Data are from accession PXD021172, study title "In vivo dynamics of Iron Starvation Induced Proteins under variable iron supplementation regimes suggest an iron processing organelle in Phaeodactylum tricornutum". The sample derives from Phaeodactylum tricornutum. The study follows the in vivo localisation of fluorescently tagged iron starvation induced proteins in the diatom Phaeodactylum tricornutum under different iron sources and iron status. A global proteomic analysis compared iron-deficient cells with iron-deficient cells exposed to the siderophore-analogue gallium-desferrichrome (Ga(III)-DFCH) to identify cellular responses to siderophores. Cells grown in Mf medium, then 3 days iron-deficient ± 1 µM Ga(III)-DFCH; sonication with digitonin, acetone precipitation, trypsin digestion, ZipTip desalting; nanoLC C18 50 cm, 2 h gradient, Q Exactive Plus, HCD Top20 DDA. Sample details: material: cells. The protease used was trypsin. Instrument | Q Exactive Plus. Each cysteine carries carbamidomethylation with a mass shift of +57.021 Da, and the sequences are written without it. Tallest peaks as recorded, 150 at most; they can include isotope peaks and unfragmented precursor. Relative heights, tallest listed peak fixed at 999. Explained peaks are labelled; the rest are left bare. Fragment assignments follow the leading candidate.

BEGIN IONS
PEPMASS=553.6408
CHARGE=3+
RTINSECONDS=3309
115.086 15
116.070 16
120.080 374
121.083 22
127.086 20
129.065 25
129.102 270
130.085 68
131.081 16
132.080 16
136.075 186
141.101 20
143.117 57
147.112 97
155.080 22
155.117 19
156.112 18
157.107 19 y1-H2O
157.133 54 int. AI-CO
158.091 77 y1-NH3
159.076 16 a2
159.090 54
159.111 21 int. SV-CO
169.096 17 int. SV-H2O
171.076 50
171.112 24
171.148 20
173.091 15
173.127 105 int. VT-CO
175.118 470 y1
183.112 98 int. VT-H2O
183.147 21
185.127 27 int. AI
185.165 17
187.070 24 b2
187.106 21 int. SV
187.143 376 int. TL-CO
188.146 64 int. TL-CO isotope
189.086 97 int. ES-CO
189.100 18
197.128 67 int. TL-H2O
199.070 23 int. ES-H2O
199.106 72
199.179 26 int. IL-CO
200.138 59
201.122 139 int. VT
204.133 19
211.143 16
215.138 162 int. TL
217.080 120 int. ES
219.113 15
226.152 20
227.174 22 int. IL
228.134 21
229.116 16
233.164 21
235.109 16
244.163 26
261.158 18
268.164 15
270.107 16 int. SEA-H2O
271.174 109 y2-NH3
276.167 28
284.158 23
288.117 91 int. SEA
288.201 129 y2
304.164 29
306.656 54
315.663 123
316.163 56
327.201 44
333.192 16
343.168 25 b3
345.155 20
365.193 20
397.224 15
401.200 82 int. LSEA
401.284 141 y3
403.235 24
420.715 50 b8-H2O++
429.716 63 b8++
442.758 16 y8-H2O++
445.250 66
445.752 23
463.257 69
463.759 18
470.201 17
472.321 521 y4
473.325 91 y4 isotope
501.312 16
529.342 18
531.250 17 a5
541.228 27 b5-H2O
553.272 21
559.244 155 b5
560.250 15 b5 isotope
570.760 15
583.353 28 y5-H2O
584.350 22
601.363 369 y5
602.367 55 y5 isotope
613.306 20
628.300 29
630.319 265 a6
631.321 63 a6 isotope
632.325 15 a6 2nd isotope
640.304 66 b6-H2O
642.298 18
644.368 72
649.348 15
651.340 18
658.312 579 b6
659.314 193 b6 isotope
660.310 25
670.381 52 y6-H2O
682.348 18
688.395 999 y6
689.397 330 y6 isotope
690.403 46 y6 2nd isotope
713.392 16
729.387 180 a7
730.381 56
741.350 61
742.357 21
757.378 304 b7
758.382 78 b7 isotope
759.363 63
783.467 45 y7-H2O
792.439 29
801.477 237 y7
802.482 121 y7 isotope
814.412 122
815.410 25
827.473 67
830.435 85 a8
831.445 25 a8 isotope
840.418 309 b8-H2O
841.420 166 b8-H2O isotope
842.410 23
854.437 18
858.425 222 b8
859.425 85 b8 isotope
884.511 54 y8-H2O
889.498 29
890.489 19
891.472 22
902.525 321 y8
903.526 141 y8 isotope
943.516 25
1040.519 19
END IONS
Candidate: ADRESVVTLSEAILR
Confidence: 99%
Modified residues: none
Error: +0.4 ppm
Share of listed intensity explained: 73%
Bond coverage: 12 of 14
Species: Phaeodactylum tricornutum
Measured neutral mass: 1657.901 Da
Order taken from the database: A1-D2, E4-S5